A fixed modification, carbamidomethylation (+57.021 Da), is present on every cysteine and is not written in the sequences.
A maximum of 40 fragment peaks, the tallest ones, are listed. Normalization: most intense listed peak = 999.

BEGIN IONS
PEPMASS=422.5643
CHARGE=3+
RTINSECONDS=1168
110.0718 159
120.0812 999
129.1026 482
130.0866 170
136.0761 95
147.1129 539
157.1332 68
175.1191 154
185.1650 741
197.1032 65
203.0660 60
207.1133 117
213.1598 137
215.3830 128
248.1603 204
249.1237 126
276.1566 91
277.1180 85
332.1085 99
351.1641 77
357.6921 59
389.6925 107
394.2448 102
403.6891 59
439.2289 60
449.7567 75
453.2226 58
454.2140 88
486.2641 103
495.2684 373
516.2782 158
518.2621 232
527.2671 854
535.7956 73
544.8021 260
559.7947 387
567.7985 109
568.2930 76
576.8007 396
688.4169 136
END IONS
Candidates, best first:
1) LVGRPM(+15.99)GPGHTK [90%]
Molecular formula: C54H92N18O15S | Mass error: +0.0 ppm | Intensity explained: 57% | From protein: Chloroplast 50S ribosomal protein L15 (PRP, D7FKW4) | Organism: Ectocarpus siliculosus | Neutral mass: 1264.671 Da
Ion assignments: 527.2671: y10²⁺; 185.1650: a2; 147.1129: y1; 129.1026: y1-H2O; 576.8007: y11²⁺; 495.2684: y10-CH4SO²⁺; 544.8021: y11-CH4SO²⁺; 518.2621: y10-H2O²⁺; 248.1603: y2; 130.0866: y1-NH3; 110.0718: imm. H; 213.1598: b2; 567.7985: y11-H2O²⁺; 568.2930: y11-NH3²⁺

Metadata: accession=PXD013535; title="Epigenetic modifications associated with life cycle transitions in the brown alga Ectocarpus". The sample was sourced from Ectocarpus siliculosus. The sample: strain: Ec32; material: histones from isolated nuclei; extract: acid-extracted histones, SDS-PAGE gel band, protease digest. Digestion was done with trypsin. Instrument and fragmentation method: Q Exactive HF-X, HCD.